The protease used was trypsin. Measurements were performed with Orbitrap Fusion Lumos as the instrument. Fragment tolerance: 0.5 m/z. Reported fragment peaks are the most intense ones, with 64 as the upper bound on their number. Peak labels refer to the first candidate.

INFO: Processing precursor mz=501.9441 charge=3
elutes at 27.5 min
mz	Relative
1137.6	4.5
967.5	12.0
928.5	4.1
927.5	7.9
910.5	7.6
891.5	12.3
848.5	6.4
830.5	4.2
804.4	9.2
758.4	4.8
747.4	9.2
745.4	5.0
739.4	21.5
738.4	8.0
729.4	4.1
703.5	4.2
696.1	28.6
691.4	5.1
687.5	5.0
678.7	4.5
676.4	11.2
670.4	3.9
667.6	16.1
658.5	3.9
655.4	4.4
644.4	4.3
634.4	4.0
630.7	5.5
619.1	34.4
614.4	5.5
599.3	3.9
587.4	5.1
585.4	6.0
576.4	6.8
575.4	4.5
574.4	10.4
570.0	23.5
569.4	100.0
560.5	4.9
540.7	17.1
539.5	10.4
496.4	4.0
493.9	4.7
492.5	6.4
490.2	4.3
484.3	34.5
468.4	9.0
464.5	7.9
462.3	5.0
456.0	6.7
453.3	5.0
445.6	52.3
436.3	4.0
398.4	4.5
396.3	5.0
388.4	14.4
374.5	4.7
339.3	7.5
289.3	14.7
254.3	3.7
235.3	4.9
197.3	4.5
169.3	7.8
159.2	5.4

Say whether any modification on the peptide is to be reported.
The answer is no.

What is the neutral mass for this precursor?
Multiplying (m/z − 1.00728) by 3 gives a neutral mass of 1502.810 Da.

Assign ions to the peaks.
468.4 → y4
539.5 → y5
676.4 → y6
747.4 → y7
910.5 → y8
456.0 → y8^2
967.5 → y9
484.3 → y9^2
540.7 → y10^2
1137.6 → y11
569.4 → y11^2
619.1 → y12^2
667.6 → y13^2
445.6 → y13^3
696.1 → y14^2
587.4 → b12^2
576.4 → b7-H2O
739.4 → b8-H2O
396.3 → a5

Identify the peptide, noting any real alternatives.
LGPVGLGYAHAHVGR (99%)

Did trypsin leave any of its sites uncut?
Count: 0.

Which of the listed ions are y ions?
y4, y5, y6, y7, y8, y9, y10, y11, y12, y13 and y14.